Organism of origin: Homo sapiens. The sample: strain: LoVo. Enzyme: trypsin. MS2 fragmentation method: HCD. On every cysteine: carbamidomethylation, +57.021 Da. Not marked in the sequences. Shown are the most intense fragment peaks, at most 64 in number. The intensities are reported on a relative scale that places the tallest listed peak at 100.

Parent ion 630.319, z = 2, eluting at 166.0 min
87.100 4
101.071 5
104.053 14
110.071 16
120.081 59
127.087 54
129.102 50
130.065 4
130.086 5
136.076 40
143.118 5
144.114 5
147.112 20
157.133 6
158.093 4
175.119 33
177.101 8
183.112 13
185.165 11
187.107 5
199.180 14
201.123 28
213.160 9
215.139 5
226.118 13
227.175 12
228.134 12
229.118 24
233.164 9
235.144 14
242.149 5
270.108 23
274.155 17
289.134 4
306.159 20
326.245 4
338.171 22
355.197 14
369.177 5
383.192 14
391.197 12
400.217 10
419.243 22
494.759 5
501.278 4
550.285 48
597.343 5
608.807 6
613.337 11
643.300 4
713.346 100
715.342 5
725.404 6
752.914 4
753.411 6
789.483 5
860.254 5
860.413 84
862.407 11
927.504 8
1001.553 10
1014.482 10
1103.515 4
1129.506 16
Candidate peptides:
#1 [Carbamyl]-LDKFYMLMR	0.99
Modifications: carbamylation on the N-terminus
Calculated mass: 1258.6202 Da
Bonds covered: 7 of 8
Source protein: Ribosomal RNA processing protein 1 homolog A (RRP1, P56182)
Observed mass: 1258.623 Da
Residues whose order the peaks leave open: L1-D2
Annotated peaks: 104.053 -> M immonium; 120.081 -> F immonium; 129.102 -> a1; 136.076 -> Y immonium; 158.093 -> y1-17; 175.119 -> y1; 289.134 -> y2-17; 306.159 -> y2; 383.192 -> b3-17; 391.197 -> DKF internal; 400.217 -> b3; 419.243 -> y3; 494.759 -> y7^2+; 550.285 -> y4; 713.346 -> y5; 860.413 -> y6